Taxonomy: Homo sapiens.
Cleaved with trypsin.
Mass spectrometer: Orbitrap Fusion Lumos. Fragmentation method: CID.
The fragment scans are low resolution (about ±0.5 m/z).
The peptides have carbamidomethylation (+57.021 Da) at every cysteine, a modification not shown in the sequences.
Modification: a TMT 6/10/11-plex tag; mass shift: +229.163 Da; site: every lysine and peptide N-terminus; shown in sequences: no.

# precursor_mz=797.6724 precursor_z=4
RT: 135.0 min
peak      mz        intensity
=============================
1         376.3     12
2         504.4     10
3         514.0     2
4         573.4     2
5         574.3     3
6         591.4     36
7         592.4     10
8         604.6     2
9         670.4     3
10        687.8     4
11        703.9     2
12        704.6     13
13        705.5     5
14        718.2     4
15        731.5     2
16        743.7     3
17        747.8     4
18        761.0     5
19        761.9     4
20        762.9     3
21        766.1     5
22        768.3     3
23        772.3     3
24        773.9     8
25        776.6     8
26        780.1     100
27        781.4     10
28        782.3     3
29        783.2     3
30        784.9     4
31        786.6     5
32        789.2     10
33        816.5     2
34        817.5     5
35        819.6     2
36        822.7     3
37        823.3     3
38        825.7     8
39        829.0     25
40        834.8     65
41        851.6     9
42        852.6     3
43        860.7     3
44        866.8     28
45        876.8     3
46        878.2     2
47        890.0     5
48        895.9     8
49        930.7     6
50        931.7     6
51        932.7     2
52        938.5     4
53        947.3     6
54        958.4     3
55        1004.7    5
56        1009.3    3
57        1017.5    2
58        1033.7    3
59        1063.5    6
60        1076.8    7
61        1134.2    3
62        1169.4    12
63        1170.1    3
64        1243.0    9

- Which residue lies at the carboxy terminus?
  Lysine (K)

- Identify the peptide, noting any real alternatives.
  TSENLALTGVDHSLPQDGSNAFISQK (prob. 99%)

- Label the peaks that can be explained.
  y_1 = 376.3, y_2 = 504.4, y_3-H2O = 573.4, y_3 = 591.4, y_3 isotope = 592.4, y_4 = 704.6, y_4 isotope = 705.5, b_14-H2O^2+ = 825.7, b_14^2+ = 834.8, y_5 = 851.6, y_5 isotope = 852.6, b_17^2+ = 1004.7, b_21^2+ = 1169.4, b_22^2+ = 1243.0

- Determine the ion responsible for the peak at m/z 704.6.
  The signal at m/z 704.6 is annotated y_4: the last 4 residues (ISQK), charge 1+.

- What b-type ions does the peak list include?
  b14, b17, b21 and b22.

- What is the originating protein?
  Cyclin-T1 (CCNT1, O60563), residues 351 to 376.

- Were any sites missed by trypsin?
  None present.